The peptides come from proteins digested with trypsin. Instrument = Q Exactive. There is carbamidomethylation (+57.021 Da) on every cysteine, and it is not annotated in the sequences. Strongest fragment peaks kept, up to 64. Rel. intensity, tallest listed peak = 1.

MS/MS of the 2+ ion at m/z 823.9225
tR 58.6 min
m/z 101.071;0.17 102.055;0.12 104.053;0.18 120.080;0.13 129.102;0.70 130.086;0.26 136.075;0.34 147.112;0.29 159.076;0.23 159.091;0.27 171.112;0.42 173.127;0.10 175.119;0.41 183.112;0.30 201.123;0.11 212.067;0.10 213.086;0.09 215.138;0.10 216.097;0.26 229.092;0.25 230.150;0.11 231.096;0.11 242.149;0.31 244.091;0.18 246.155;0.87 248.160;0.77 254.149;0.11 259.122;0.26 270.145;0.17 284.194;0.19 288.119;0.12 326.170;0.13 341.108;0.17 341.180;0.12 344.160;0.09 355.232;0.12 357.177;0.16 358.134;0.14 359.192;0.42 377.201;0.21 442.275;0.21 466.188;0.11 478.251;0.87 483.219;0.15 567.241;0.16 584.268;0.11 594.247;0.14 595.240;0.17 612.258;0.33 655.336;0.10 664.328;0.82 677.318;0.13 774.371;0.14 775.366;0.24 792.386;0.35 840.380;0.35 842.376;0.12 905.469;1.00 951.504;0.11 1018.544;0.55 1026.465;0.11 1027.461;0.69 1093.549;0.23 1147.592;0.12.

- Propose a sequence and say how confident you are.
  IGTNNEILQWTETK
How sure: 0.99
Lower-ranked matches: n/a

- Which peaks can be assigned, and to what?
  Imm-Q 101.071, Imm-E 102.055, y1-H2O 129.102, y1-NH3 130.086, y1 147.112, int GT 159.076, Imm-W 159.091, b2 171.112, int TN 216.097, int NN 229.092, y2-H2O 230.150, int LQ 242.149, int NE 244.091, y2 248.160, b3-H2O 254.149, int ILQ 355.232, int NEI 357.177, int NNE 358.134, y3-H2O 359.192, y3 377.201, y4 478.251, b5-NH3 483.219, b6-NH3 612.258, y5 664.328, y6-H2O 774.371, y6-NH3 775.366, y6 792.386, y7 905.469, y8 1018.544, y9 1147.592
Likely also present: ETGMSIWYSASADAR/2 at m/z 822.87, with y1 175.119, b2 231.096, y2 246.155, b3 288.119, y7 677.318, y8 840.380, y9 1026.465